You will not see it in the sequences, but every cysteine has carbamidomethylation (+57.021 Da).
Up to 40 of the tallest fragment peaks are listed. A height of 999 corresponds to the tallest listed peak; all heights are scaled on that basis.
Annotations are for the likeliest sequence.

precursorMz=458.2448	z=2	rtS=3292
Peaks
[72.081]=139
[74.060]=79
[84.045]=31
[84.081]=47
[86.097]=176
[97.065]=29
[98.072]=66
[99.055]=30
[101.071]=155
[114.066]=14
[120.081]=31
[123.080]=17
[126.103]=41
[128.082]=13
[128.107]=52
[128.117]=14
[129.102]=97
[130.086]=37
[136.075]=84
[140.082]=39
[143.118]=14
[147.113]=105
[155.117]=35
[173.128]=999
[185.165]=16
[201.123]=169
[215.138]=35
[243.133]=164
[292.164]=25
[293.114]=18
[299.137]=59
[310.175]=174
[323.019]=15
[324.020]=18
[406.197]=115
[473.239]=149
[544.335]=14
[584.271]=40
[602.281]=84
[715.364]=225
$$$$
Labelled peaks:
* 147.11 = y1
* 310.18 = y2
* 473.24 = y3
* 602.28 = y4
* 715.36 = y5
* 201.12 = b2
* 129.10 = y1-H2O
* 130.09 = y1-NH3
* 292.16 = y2-H2O
* 584.27 = y4-H2O
* 74.06 = a1
* 173.13 = a2
* 215.14 = int(IE-CO)
* 243.13 = int(IE)
* 293.11 = int(EY)
* 406.20 = int(IEY)
* 72.08 = V immonium
* 84.05 = E-H2O immonium
* 84.08 = K-NH3 immonium
* 86.10 = L/I immonium
* 136.08 = Y immonium
Sequences that fit: {"TVIEYYK": 0.99}
Calculated mass: 914.4749 Da; Explained intensity: 82%; Bonds covered: 5 of 6; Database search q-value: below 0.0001; From protein: Eukaryotic translation initiation factor 3 subunit G (CHLRE_06g269450v5, A0A2K3DN75); Residues: 34-40; Species: Chlamydomonas reinhardtii; Measured neutral mass: 914.475 Da

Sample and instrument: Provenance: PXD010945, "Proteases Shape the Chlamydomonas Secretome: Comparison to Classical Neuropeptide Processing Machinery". Species: Chlamydomonas reinhardtii. The sample: material: soluble secretome of mating gametes; extract: SDS-PAGE gel slice, tryptic digest. The protease used was trypsin. Measurements were performed with Orbitrap Fusion as the instrument.